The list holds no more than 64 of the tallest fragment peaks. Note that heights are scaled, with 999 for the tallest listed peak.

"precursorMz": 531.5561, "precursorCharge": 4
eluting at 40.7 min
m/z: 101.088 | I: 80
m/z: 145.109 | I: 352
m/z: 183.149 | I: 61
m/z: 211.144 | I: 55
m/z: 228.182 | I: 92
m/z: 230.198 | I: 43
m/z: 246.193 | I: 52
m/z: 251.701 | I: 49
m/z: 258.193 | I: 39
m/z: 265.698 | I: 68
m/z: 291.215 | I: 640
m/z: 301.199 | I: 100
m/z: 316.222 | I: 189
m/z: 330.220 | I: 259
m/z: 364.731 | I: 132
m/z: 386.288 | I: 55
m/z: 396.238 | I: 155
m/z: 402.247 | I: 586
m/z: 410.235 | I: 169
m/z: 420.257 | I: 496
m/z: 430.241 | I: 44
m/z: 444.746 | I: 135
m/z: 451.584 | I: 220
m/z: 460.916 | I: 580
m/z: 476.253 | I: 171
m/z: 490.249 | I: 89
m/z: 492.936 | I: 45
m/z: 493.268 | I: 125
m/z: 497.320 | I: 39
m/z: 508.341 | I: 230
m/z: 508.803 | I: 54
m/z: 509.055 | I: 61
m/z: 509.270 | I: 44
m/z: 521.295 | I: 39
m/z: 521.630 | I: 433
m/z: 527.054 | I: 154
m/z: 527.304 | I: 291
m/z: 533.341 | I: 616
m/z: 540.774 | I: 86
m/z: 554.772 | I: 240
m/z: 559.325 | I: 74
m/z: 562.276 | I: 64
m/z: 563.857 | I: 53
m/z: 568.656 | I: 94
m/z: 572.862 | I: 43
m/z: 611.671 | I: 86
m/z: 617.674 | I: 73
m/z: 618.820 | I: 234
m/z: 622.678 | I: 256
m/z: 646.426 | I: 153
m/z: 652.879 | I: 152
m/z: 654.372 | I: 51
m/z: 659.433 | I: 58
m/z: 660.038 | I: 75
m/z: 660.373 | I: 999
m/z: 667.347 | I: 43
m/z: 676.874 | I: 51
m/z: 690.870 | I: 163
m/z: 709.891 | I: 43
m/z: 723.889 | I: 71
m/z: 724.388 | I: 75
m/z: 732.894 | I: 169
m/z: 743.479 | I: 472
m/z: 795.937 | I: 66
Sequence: (itraq4)-LK(itraq4)EC(cam)C(cam)EK(itraq4)PLLEK(itraq4) 0.99
Modified residues: an iTRAQ 4-plex tag on the N-terminus, an iTRAQ 4-plex tag on K2, carbamidomethylation on C4, carbamidomethylation on C5, an iTRAQ 4-plex tag on K7 and an iTRAQ 4-plex tag on K12; Formula: C82[13C]12H163N21[15N]4O25S2; Calculated monoisotopic mass: 2122.1977 Da; Matched intensity: 64%; Backbone bonds with an ion: 11 of 11; Source protein: Albumin (ALB, P02768); Residues whose order the peaks leave open: none
Annotated peaks: 145.11 is whole tag, 183.15 is int. PL-CO, 211.14 is int. PL, 230.20 is a1, 258.19 is b1, 265.70 is b2 2+, 291.22 is y1, 330.22 is b3 2+, 402.25 is y2-H2O, 410.24 is b4 2+, 420.26 is y2, 460.92 is b7 3+, 490.25 is b5 2+, 493.27 is b8 3+, 508.34 is y6 2+, 527.05 is precursor-H2O 4+, 527.30 is precursor-NH3 4+, 533.34 is y3, 554.77 is b6 2+, 562.28 is int. K(itraq4)EC(cam), 563.86 is y7-H2O 2+, 568.66 is b10 3+, 572.86 is y7 2+, 611.67 is b11 3+, 622.68 is y11 3+, 646.43 is y4, 652.88 is y8 2+, 659.43 is b3, 690.87 is b7 2+, 723.89 is y9-H2O 2+, 724.39 is y9-H2O 2+ isotope, 732.89 is y9 2+, 743.48 is y5, 795.94 is b9 2+

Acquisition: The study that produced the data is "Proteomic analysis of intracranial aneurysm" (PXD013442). The sample comes from Homo sapiens. The sample: material: brain vessel tissue; groups in itraq mix: control and three intracranial aneurysm subgroups (pooled). Protease used: trypsin. Fragmentation was carried out by HCD, with LTQ Orbitrap as the instrument.